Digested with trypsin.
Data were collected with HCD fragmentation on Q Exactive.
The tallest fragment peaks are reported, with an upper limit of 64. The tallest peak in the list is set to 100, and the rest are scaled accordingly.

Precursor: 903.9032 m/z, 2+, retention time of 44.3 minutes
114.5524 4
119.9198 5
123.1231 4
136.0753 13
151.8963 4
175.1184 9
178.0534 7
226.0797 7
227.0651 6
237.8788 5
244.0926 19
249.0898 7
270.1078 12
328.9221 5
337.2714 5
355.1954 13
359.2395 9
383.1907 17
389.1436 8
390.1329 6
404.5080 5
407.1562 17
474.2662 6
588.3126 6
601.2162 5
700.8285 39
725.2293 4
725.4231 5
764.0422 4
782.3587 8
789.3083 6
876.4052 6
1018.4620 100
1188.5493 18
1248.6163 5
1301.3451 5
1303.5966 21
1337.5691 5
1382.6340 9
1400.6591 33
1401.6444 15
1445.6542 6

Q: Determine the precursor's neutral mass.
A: (m/z − 1.00728) × 2 = 1805.792 Da.

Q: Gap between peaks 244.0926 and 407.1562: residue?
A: They sit 163.0636 apart, and that matches tyrosine (Y) (residue mass 163.0633).

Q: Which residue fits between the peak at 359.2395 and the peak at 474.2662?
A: The spacing of 115.0267 matches aspartate (D), whose residue mass is 115.0269.

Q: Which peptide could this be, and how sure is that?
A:
  QDYPN[Deamidated]GIPEC[Carbamidomethyl]GTDALR (99%)

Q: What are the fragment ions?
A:
136.0753 imm(Y)
175.1184 y1
226.0797 b2-H2O
227.0651 b2-NH3
244.0926 b2
270.1078 internal-PN[Deamidated]G
359.2395 y3
383.1907 internal-PN[Deamidated]GI
389.1436 b3-H2O
390.1329 b3-NH3
407.1562 b3
474.2662 y4
700.8285 y13^2
782.3587 y14^2
1018.4620 y9
1303.5966 y12
1382.6340 y13-H2O
1400.6591 y13

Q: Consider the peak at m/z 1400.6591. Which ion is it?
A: That peak, m/z 1400.6591, is y13: the last 13 residues (PNGIPECGTDALR), charge 1+.

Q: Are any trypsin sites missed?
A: There are none.

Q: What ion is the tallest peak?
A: At m/z 1018.4620: y9, corresponding to the last 9 residues (PECGTDALR), charge 1+.